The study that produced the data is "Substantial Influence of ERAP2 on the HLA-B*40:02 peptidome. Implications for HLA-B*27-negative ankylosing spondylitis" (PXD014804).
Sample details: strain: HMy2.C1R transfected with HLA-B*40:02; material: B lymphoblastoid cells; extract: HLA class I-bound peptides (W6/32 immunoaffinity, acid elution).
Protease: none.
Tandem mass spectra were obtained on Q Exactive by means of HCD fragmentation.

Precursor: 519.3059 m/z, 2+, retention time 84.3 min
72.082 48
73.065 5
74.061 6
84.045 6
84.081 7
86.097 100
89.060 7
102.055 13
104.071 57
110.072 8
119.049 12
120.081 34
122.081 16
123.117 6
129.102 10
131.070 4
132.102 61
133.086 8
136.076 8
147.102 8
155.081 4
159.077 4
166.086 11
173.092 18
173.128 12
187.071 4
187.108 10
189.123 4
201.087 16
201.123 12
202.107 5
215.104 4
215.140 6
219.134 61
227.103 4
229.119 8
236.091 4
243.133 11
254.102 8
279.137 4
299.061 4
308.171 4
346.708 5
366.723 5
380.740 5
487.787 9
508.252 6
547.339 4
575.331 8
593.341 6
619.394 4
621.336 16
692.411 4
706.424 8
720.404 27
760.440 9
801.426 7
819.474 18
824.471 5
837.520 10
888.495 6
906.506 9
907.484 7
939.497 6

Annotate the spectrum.
y1 132.102
y2 219.134
y8 837.520
b2 201.087
b5 508.252
b6 621.336
b7 720.404
b8 819.474
b9 906.506
y2-H2O 201.123
y7-H2O 706.424
b9-H2O 888.495
a2 173.092
a6 593.341
a7 692.411
internal-VS 187.108
internal-EL-CO 215.140
internal-EL 243.133
internal-LGH 308.171
imm(V) 72.082
imm(E-H2O) 84.045
imm(L/I) 86.097
imm(E) 102.055
imm(H) 110.072

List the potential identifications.
AELGHLVVSL
Posterior probability: 99%
Competing matches: nothing close

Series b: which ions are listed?
b2, b5, b6, b7, b8 and b9.

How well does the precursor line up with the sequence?
Against the calculated m/z of 519.3031, the error is +5.3 ppm.

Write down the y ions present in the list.
y1, y2 and y8.

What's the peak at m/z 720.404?
m/z 720.404 is b7: the first 7 residues (AELGHLV), charge 1+.